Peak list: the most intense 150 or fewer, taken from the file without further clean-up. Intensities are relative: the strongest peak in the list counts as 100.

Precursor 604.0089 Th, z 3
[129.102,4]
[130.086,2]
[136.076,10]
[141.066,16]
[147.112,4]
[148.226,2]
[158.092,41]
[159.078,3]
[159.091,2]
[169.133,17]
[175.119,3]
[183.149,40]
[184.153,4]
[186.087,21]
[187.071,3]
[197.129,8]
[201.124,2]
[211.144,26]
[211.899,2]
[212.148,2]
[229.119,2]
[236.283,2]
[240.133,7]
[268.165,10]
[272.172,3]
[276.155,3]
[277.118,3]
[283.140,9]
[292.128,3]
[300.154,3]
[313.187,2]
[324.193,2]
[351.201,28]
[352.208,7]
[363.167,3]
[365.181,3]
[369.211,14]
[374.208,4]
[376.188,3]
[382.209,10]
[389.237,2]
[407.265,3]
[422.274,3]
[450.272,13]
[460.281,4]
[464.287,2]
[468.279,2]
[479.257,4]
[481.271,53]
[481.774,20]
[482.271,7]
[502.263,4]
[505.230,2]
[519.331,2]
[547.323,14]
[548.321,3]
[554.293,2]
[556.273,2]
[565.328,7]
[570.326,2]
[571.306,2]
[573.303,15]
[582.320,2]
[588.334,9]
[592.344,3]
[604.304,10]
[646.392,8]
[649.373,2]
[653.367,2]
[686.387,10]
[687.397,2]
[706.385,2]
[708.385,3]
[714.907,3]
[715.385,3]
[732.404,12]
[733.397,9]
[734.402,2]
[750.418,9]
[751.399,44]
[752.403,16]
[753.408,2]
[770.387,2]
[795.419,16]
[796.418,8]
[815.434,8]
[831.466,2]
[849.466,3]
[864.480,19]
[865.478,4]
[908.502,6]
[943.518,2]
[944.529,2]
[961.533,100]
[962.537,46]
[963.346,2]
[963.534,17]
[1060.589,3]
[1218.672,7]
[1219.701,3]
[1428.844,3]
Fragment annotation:
147.11: y1+ +K
276.16: y2+ +E
389.24: y3+ +L
460.28: y4+ +A
588.33: y5+ +Q
751.40: y6+ +Y
864.48: y7+ +L
961.53: y8+ +P
481.27: y8++
1218.67: y11+ +GTV
714.91: y13++ +PI
186.09: b2+ +NA
283.14: b3+ +P
382.21: b4+ +V
479.26: b5+ +P
592.34: b6+ +I
649.37: b7+ +G
750.42: b8+ +T
129.10: y1-H2O+
130.09: y1-NH3+
570.33: y5-H2O+
571.31: y5-NH3+
943.52: y8-H2O+
365.18: b4-NH3+
732.40: b8-H2O+
831.47: b9-H2O+
158.09: a2+
141.07: int. GT-H2O
159.08: int. GT
169.13: int. PV-CO
183.15: int. PI-CO
197.13: int. PV
201.12: int. TV
211.14: int. PI
268.17: int. APV
292.13: int. YQ
313.19: int. QAL
363.17: int. YQA
369.21: int. PIGT
374.21: int. PLY
407.27: int. PVPI
464.29: int. PVPIG
468.28: int. PIGTV
502.26: int. PLYQ
573.30: int. PLYQA
686.39: int. PLYQAL
136.08: immonium Y
184.15: int. PI-CO iso1
212.15: int. PI iso1
481.77: y8++ iso1
482.27: y8++ iso2
752.40: y6+ iso1
753.41: y6+ iso2
865.48: y7+ iso1
944.53: y8-H2O+ iso1
962.54: y8+ iso1
963.53: y8+ iso2
Best hit: NAPVPIGTVPLYQALEK (prob. 99%)
Modifications: none | Calculated monoisotopic mass: 1809.0036 Da | Precursor error: +0.7 ppm | Explained intensity: 76% | Bonds covered: 15 of 16 | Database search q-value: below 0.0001 | From protein: Phosphomethylpyrimidine synthase (thiC, A1B684) | Residues: 252-268 | Protein's organism: Paracoccus denitrificans | Precursor neutral mass: 1809.005 Da | Order taken from the database: N1-A2

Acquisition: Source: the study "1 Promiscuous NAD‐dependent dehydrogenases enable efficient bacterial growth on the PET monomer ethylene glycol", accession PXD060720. The sample was prepared from Paracoccus denitrificans SD1. Protease for the digest: trypsin. Instrument: Orbitrap Exploris 480; fragmentation: HCD.